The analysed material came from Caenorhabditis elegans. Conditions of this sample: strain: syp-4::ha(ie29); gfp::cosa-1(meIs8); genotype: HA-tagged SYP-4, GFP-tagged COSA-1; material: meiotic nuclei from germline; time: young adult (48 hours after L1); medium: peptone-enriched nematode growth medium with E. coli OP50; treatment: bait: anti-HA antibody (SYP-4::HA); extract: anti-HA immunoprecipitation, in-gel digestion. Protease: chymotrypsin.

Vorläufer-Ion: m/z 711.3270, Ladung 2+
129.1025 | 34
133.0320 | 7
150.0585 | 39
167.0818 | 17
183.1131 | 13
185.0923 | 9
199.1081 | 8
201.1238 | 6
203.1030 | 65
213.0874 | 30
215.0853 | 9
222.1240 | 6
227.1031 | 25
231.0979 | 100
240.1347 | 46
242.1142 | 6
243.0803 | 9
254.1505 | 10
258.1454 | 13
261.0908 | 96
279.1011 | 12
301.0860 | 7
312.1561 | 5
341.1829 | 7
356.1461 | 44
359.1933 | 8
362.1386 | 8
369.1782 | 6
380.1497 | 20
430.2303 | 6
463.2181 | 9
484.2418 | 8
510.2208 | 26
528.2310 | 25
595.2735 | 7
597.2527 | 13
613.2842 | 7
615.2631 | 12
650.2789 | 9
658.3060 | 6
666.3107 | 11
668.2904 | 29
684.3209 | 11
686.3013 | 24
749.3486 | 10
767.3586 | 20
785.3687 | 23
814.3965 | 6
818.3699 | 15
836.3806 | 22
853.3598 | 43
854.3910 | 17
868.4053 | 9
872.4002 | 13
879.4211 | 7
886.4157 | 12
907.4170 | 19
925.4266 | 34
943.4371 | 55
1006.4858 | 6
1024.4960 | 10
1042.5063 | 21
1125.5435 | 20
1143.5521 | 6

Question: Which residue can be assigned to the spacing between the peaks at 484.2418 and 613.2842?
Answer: Peak-to-peak difference 129.0424; matches glutamate (E), residue mass 129.0426.

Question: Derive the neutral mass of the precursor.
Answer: M = (m/z − 1.00728) × 2 = 1420.639 Da.

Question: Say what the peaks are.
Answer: y1 = 150.0585, VT-H2O internal = 183.1131, PE-CO internal = 199.1081, VT internal = 201.1238, TE-CO internal = 203.1030, TE-H2O internal = 213.0874, PE internal = 227.1031, TE internal = 231.0979, b2-H2O = 240.1347, b2 = 258.1454, y2-H2O = 261.0908, y2 = 279.1011, PEE internal = 356.1461, TSAV internal = 359.1933, y3-H2O = 362.1386, y3 = 380.1497, b9-H2O++ = 463.2181, b4 = 484.2418, PEEAT internal = 528.2310, b5-H2O = 595.2735, b5 = 613.2842, PEEATS internal = 615.2631, b6-H2O = 666.3107, b6 = 684.3209, b7-H2O = 767.3586, b7 = 785.3687, b8-H2O = 854.3910, b8 = 872.4002, b9-H2O = 925.4266, b9 = 943.4371, b10-H2O = 1024.4960, b10 = 1042.5063, b11-H2O = 1125.5435, b11 = 1143.5521

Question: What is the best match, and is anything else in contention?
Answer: EKPEEATSAVTEM [very high]

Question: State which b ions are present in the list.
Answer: b2, b4, b5, b6, b7, b8, b9, b10 and b11.